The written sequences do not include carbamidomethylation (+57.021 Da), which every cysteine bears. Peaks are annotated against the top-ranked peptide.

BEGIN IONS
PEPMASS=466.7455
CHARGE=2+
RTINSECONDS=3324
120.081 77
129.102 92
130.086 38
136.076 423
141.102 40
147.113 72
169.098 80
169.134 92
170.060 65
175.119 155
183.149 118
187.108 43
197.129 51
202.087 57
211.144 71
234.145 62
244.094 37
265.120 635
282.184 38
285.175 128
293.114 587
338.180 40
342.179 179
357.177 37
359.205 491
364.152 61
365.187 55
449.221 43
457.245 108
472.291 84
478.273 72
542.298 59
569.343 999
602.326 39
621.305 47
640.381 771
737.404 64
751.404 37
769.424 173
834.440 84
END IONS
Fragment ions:
- y1 +R, 175.119
- y3 +PS, 359.205
- y4 +I, 472.291
- y5 +P, 569.343
- y5 2+, 285.175
- y6 +A, 640.381
- y7 +E, 769.424
- b2 +YE, 293.114
- b3 +A, 364.152
- y3-NH3, 342.179
- a2, 265.120
- int(AP-CO), 141.102
- int(AP), 169.098
- int(PI-CO), 183.149
- int(PI), 211.144
- int(API), 282.184
- imm(Y), 136.076
Candidates, best first: {"YEAPIPSR": "99%"}
Bond coverage: 6 of 7; Protein: Probable 26S proteasome regulatory subunit 4 (rpt-2, O16368); Position in protein: 28-35; Taxon: Caenorhabditis elegans; Observed mass: 931.476 Da

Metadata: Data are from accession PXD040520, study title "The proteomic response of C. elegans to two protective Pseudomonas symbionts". The origin of the sample is Caenorhabditis elegans. Experimental condition: material: whole body; genotype: wild type; treatment: Escherichia coli OP50 (control); time: 12 h post L4 (young adult); medium: peptone-free medium plates. The peptides come from proteins digested with trypsin. These are HCD spectra acquired on Orbitrap Fusion Lumos.